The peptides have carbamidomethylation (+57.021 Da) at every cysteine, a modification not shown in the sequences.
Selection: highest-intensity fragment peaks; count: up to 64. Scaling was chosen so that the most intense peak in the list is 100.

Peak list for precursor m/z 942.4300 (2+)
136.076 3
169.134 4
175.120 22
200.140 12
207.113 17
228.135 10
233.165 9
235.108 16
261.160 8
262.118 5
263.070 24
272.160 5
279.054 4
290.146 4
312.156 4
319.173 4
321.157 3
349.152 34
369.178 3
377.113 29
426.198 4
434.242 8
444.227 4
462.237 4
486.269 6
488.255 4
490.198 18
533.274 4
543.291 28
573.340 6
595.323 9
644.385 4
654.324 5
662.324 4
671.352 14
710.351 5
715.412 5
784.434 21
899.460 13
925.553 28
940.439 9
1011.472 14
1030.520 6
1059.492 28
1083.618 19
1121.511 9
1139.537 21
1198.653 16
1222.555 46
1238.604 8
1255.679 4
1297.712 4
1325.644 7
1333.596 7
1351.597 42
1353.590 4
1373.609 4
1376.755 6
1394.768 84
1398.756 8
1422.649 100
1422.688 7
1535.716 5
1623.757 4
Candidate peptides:
- SFNIAEYCDIQGPVDR - high, 99%
Mods: only the fixed ones
Calculated mass: 1882.8520 Da
Mass error: -3.5 ppm
Intensity explained: 54%
Backbone bonds with an ion: 13 of 15
Species: Streptomyces rimosus
Precursor neutral mass: 1882.845 Da
Ions assigned:
136.076  immonium Y
175.120  y1+
200.140  internal NI-CO
207.113  a2+
228.135  internal NI
235.108  b2+
262.118  internal FN
290.146  y2+
312.156  internal PVD
321.157  a3+
349.152  b3+
369.178  internal GPVD
434.242  a4+
444.227  b4-H2O+
462.237  b4+
486.269  y4+
533.274  b5+
543.291  y5+
654.324  y6-NH3+
671.352  y6+
784.434  y7+
899.460  y8+
1059.492  y9+
1222.555  y10+
1333.596  y11-H2O+
1351.597  y11+
1422.649  y12+
1535.716  y13+

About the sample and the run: Sample organism: Streptomyces rimosus subsp. rimosus. Sample conditions: material: cells. Digestion: trypsin. The spectra were recorded on Q Exactive HF. Multiply charged fragments may be listed at their singly charged m/z, since the data were charge-deconvoluted.